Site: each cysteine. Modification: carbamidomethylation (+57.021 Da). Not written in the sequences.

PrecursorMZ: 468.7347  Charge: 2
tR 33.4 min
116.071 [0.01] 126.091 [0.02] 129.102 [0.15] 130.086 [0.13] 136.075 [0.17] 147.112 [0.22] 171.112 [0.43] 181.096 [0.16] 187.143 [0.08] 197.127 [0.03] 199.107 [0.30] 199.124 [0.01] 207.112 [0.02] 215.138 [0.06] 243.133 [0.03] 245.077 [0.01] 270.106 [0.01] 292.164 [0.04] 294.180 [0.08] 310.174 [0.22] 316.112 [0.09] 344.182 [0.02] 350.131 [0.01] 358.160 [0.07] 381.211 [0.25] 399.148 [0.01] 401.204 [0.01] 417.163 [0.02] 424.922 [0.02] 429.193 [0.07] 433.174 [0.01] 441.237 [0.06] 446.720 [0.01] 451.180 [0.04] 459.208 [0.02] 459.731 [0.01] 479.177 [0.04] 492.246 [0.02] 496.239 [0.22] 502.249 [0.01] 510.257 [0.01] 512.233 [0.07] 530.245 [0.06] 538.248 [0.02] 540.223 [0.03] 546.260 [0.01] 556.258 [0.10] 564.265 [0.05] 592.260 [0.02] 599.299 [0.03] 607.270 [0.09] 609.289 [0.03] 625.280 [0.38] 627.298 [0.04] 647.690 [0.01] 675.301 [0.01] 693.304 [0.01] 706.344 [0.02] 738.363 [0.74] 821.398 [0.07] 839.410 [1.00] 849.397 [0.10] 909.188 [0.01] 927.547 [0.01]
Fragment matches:
  147.112 y1 +K
  310.174 y2 +Y
  381.211 y3 +A
  496.239 y4 +D
  625.280 y5 +E
  738.363 y6 +I
  839.410 y7 +T
  199.107 b2 +PT
  556.258 b5 +IED
  627.298 b6 +A
  129.102 y1-H2O
  130.086 y1-NH3
  292.164 y2-H2O
  607.270 y5-H2O
  821.398 y7-H2O
  181.096 b2-H2O
  294.180 b3-H2O
  538.248 b5-H2O
  609.289 b6-H2O
  171.112 a2
  599.299 a6
  459.731 precursor-H2O^2
  187.143 internal TI-CO
  197.127 internal TI-H2O
  215.138 internal TI
  243.133 internal IE
  245.077 internal ED
  316.112 internal EDA
  344.182 internal TIE
  350.131 internal DAY
  358.160 internal IED
  429.193 internal IEDA
  459.208 internal TIED
  479.177 internal EDAY
  136.075 imm Y
Sequence: PTIEDAYK
Certainty: 99%
Other possibilities: none found
Formula: C42H65N9O15
Calculated monoisotopic mass: 935.4600 Da
Precursor mass error: -5.5 ppm
Matched intensity: 89%
Cleavages seen: 7 of 7
Neutral mass: 935.455 Da
Order not fixed by the main ion series: none

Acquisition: This one is from Homo sapiens. Fragmentation used: HCD.